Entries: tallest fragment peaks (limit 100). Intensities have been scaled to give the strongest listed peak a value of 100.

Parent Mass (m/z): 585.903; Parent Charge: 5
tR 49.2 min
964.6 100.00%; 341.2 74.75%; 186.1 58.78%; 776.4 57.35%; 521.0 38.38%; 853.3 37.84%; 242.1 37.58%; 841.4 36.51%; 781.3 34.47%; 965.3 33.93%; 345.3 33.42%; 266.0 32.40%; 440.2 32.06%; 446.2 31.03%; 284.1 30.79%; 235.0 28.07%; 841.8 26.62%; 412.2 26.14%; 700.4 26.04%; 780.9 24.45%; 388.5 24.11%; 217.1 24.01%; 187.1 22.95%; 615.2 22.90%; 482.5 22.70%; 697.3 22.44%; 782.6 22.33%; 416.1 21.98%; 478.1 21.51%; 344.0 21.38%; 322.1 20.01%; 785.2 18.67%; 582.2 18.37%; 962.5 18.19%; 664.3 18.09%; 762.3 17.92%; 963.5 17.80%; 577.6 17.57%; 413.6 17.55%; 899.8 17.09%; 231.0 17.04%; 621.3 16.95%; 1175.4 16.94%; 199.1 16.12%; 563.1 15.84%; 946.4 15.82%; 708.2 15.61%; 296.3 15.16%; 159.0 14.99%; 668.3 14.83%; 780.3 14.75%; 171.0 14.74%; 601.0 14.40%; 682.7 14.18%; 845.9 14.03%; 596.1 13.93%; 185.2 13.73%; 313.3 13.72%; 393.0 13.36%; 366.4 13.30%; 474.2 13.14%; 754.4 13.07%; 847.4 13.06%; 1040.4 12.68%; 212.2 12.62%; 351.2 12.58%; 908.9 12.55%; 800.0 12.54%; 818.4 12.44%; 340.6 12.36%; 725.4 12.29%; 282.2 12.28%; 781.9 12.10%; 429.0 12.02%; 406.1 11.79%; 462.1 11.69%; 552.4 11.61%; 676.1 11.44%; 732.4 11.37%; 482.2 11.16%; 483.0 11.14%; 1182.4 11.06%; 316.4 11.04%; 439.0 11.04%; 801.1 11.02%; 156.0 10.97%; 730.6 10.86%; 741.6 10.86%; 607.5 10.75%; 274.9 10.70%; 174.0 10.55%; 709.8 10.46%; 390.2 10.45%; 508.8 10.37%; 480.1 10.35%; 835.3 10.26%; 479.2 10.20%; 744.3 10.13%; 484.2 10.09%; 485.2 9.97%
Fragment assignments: 964.6 y9, 186.1 b1, 776.4 b6, 521.0 y14 3+, 242.1 y4 2+, 446.2 b3, 284.1 y2, 962.5 b8, 847.4 b7, 282.2 b2-NH3
Candidate sequences:
1) (+57.02)-KIFTNDADFSGITNDHKPAVSQVVHK | 75%
2) K(+57.02)IFTNDADFSGITNDHKPAVSQVVHK | 15%

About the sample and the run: Proteins were digested with trypsin. Fragmentation used: HCD. Fragment tolerance: 0.5 m/z.